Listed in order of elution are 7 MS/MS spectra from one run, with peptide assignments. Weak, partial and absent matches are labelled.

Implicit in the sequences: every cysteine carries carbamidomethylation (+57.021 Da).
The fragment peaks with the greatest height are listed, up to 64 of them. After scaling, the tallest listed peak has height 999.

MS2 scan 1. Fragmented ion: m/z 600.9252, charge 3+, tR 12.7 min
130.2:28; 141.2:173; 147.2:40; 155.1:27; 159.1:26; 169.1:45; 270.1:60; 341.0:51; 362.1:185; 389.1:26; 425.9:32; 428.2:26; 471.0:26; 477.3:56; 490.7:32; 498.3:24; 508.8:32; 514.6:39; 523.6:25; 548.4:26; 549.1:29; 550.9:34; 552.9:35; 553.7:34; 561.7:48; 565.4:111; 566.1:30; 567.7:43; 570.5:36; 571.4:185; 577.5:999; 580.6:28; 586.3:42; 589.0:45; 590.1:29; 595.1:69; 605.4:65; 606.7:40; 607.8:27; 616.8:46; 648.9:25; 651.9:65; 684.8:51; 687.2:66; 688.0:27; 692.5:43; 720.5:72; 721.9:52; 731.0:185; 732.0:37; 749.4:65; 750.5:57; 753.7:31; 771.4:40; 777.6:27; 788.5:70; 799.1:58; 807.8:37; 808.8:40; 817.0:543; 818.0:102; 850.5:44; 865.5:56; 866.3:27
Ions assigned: nothing assigned
What it could be: no peptide assigned

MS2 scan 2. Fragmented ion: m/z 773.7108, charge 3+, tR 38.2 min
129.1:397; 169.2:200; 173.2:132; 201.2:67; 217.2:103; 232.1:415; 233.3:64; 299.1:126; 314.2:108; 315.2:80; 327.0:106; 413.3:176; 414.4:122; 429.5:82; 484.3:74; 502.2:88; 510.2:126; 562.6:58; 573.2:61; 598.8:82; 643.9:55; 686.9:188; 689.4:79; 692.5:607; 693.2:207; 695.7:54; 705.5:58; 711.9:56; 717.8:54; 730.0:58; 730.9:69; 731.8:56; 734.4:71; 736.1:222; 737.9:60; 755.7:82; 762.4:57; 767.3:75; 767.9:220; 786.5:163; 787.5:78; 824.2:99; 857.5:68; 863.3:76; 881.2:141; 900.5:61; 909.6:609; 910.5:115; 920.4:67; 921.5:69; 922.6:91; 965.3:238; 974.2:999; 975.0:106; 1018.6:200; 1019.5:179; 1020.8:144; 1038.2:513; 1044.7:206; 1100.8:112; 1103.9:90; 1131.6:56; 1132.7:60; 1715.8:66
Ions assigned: y2 = 232.1; y7 = 689.4; y8 = 786.5; y9 = 857.5; y9^2 = 429.5; y11 = 1100.8; y15^2 = 824.2; y16^2 = 881.2; y17^2 = 909.6; y18^2 = 974.2; y19^2 = 1038.2; y19^3 = 692.5; y20^2 = 1103.9; y20^3 = 736.1; b4 = 502.2; b19^2 = 1044.7; y17-H2O^2 = 900.5; y18-H2O^2 = 965.3; b4-H2O = 484.3; a2 = 217.2; y8 isotope = 787.5
What it could be: {"LMKEGNENFRNEAPSLAAN[Deamidated]GR": "98%"}
Intensity explained: 53% | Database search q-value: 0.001

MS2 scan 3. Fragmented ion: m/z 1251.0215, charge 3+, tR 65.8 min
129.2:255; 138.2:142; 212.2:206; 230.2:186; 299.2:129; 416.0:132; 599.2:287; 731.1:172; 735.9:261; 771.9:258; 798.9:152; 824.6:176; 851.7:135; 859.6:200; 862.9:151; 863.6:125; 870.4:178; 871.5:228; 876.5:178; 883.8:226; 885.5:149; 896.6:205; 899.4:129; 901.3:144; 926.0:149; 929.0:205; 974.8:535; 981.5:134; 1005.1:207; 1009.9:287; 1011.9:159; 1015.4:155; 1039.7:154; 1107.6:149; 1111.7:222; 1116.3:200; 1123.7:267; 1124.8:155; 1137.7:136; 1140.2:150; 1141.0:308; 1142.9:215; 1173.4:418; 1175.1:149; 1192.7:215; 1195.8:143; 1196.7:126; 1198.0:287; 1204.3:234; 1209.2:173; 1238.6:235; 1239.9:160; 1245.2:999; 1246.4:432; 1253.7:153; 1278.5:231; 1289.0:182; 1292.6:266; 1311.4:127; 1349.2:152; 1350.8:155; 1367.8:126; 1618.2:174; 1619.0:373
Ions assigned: nothing assigned
What it could be: none found

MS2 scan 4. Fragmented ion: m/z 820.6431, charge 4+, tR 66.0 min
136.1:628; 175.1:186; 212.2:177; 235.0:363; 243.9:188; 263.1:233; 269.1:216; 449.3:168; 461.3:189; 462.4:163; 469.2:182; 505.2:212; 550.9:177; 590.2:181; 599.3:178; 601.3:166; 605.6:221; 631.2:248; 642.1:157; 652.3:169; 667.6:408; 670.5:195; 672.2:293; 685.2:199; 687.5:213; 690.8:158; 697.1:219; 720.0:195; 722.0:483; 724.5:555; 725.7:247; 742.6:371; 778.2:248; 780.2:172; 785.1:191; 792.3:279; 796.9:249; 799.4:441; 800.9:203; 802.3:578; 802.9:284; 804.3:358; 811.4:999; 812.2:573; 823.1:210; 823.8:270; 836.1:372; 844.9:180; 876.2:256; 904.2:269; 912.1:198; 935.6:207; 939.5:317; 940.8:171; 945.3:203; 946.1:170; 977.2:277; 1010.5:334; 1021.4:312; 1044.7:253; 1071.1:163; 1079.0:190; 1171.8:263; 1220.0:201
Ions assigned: y1 = 175.1; y7 = 724.5; y8 = 811.4; y9 = 939.5; y10 = 1010.5; b2 = 263.1; b15^2 = 844.9; b15-H2O^2 = 836.1; b19-H2O^2 = 1044.7; a2 = 235.0; immonium Y = 136.1; y7 isotope = 725.7; y8 isotope = 812.2
What it could be: {"VYGQQQVMAHQMSISMAQSYAQSGPNPALR picked at isotope +1": "85%"}
Intensity explained: 30% | From protein: DUF305 domain-containing protein (BK022_10350, A0A1S1P4X6) | Species: Methylorubrum extorquens

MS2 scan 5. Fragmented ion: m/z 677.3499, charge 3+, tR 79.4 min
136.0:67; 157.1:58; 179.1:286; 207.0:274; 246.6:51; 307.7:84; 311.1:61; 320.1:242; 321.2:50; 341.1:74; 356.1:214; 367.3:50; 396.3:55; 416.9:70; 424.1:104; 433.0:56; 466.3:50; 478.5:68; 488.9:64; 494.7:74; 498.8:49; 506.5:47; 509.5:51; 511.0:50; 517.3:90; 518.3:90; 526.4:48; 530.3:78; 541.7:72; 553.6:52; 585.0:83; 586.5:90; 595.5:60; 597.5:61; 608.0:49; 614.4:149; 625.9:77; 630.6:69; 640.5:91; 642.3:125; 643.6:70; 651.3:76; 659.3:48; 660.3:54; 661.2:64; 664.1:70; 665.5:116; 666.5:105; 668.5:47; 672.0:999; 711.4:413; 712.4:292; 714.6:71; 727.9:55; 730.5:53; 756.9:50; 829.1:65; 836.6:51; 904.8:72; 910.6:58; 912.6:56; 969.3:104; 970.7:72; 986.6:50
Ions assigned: y5 = 517.3; y6 = 614.4; y6^2 = 307.7; y7 = 711.4; y7^2 = 356.1; y10 = 969.3; b1 = 207.0; b2 = 320.1; a1 = 179.1; immonium Y = 136.0
What it could be: {"[Carbamyl]-YLLSNTQVVGSNPPPGSTR": "40%"}

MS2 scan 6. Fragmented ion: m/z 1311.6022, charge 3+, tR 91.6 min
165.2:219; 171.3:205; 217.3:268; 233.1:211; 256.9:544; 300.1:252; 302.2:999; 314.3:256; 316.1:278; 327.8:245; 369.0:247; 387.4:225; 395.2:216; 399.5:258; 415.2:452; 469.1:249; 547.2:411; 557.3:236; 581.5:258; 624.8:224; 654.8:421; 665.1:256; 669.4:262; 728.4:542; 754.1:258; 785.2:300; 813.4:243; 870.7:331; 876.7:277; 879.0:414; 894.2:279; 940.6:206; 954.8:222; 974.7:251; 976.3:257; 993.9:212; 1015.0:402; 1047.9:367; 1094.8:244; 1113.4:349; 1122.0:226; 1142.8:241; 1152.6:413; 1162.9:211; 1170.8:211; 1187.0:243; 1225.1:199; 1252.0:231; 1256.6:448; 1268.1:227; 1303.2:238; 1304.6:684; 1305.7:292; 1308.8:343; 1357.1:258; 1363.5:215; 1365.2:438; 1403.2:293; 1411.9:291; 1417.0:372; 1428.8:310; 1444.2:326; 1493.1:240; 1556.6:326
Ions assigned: y3 = 395.2; y5 = 728.4; y9 = 1113.4; y9^2 = 557.3; y20^2 = 1252.0; y21^2 = 1308.8; y22^2 = 1365.2; y24^2 = 1444.2; b2 = 171.3; b3 = 302.2; b4 = 415.2; b8-H2O = 785.2
What it could be: {"VAMLTTADQDGTLNSRPM[Oxidation]WNN[Deamidated]EIDENGDVWFFTK": "30%", "VAMLTTADQDGTLNSRPM[Oxidation]WN[Deamidated]NEIDENGDVWFFTK": "30%", "VAMLTTADQDGTLN[Deamidated]SRPM[Oxidation]WNNEIDENGDVWFFTK": "10%", "VAMLTTADQDGTLNSRPM[Oxidation]WNNEIDEN[Deamidated]GDVWFFTK": "5%"}

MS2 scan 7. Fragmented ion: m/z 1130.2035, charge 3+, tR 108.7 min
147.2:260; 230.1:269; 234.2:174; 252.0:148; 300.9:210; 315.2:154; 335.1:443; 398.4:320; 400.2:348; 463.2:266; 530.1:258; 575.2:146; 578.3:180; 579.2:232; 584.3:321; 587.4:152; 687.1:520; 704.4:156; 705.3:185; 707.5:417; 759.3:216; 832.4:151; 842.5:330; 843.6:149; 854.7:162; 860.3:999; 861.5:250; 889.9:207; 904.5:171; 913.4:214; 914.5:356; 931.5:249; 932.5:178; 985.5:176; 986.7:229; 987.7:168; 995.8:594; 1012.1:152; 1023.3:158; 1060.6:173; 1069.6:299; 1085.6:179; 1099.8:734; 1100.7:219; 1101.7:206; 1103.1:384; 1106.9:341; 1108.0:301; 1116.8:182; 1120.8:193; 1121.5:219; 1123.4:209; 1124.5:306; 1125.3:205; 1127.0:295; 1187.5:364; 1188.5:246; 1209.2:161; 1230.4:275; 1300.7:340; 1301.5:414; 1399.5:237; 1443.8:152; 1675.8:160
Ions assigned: y1 = 147.2; y2 = 234.2; y3 = 335.1; y4 = 463.2; y5 = 578.3; y6 = 707.5; y8 = 985.5; y10 = 1187.5; y11 = 1300.7; y12 = 1399.5; b7 = 704.4; b9 = 860.3; b10 = 931.5; b15 = 1443.8; b20^2 = 995.8; y20-H2O^2 = 1121.5; b9-H2O = 842.5; b10-H2O = 913.4; b10-NH3 = 914.5; b20-H2O^2 = 986.7; a3 = 230.1; a9 = 832.4; prec-H2O^3 = 1124.5; b9-H2O isotope = 843.6; b9 isotope = 861.5; b10 isotope = 932.5; y10 isotope = 1188.5
What it could be: {"TGVN[Deamidated]SLMGVAPTAQDFVTQAVISDMFEDQTSK": "80%"}

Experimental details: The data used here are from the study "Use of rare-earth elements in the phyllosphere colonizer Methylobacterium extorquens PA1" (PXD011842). The origin of the sample is Methylorubrum extorquens PA1. Recorded for this sample: strain: PA1; material: bacterial cells; setting: in planta (Arabidopsis thaliana phyllosphere). The peptides come from proteins digested with trypsin. Acquired on Orbitrap Fusion with HCD. Expect fragment mass errors of up to 0.5 m/z.